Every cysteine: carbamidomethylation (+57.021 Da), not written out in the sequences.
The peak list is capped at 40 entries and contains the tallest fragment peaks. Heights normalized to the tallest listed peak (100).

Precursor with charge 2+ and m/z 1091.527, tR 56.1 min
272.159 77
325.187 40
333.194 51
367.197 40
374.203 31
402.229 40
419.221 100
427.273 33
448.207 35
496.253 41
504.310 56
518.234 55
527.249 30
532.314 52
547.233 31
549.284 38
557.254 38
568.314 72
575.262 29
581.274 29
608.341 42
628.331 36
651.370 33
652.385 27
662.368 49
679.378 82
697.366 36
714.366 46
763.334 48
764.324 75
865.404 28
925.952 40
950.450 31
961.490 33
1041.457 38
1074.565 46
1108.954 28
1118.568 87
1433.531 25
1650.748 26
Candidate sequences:
- SIAFIFPGQGSQSVGMGADLAE, 0.90
Modified residues: none; Chemical formula: C96H148N24O32S; Monoisotopic mass: 2181.0412 Da; Explained intensity: 25%; Protein: Malonyl CoA-acyl carrier protein transacylase (CCNA_01746, A0A0H3C853); Protein positions: 2-23; Specificity: one end was not made by the enzyme
Ion assignments:
575.262: y(6)
763.334: y(8)
1650.748: y(17)
272.159: b(3)
419.221: b(4)
532.314: b(5)
679.378: b(6)
557.254: y(6)-H2O

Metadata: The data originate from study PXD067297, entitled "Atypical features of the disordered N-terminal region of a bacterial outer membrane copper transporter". Sample organism: Caulobacter vibrioides NA1000. Conditions of this sample: strain: NA1000; medium: PYE. Peptides were generated by digestion with trypsin. MS used: timsTOF Pro.